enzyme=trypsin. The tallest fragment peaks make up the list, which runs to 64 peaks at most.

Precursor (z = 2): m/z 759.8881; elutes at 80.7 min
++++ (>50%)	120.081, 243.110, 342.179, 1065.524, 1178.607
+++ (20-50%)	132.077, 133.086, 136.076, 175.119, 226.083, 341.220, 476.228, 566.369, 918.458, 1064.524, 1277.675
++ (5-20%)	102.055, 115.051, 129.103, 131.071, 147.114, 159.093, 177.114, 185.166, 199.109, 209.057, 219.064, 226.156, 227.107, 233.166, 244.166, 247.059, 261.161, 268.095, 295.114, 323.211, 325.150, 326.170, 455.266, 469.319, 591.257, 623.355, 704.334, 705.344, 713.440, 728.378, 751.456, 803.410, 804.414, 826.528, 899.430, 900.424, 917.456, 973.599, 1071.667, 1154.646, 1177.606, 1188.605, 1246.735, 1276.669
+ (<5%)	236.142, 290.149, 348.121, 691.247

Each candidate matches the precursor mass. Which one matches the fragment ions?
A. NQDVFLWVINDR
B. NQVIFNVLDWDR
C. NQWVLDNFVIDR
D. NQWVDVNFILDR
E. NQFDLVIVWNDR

B - NQVIFNVLDWDR. Tally of matched b and y ions: 4 for A, 13 for B, 4 for C, 4 for D and 4 for E.

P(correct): 99%
Fragment annotation: 175.12 is y_1, 290.15 is y_2, 476.23 is y_3, 591.26 is y_4, 704.33 is y_5, 803.41 is y_6, 917.46 is y_7, 1064.52 is y_8, 1177.61 is y_9, 1276.67 is y_10, 243.11 is b_2, 342.18 is b_3, 455.27 is b_4, 899.43 is y_7-H2O, 900.42 is y_7-NH3, 226.08 is b_2-NH3, 325.15 is b_3-NH3, 341.22 is internal QVI, 120.08 is imm. F, 159.09 is imm. W